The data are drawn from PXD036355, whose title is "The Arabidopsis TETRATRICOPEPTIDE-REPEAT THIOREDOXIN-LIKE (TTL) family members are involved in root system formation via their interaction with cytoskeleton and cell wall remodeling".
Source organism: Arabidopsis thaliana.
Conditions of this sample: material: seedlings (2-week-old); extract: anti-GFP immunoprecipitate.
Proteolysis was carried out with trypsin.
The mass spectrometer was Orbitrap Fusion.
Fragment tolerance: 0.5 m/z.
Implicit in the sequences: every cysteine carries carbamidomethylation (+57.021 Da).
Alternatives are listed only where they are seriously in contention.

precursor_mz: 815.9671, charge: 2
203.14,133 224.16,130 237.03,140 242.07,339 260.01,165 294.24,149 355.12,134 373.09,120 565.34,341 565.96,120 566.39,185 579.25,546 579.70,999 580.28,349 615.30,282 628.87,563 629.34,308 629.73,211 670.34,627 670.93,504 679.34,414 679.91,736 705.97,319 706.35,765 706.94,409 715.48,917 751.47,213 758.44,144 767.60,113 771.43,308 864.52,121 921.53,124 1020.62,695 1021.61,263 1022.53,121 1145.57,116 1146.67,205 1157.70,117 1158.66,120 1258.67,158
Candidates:
1. ASTLLHQIGVHVTAIA: confident, 99%
Modified residues: none | Theoretical neutral mass: 1629.9202 Da | Error: -0.4 ppm | Matched intensity: 36% | Cleavages seen: 11 of 15 | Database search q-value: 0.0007 | Residues the ladder does not order: A1-T3, H6-Q7, I15-A16
Fragment matches:
ion	m/z
y2	203.14
b3-H2O	242.07
b3	260.01
b4-H2O	355.12
b4	373.09
b11²⁺	579.25
b12²⁺	628.87
b13²⁺	679.34
b7	751.47
y8	767.60
b15²⁺ or y15-H2O²⁺	771.43
b8	864.52
b9	921.53
b10	1020.62
b10 13C	1021.61
y11	1145.57
b11	1157.70
y12	1258.67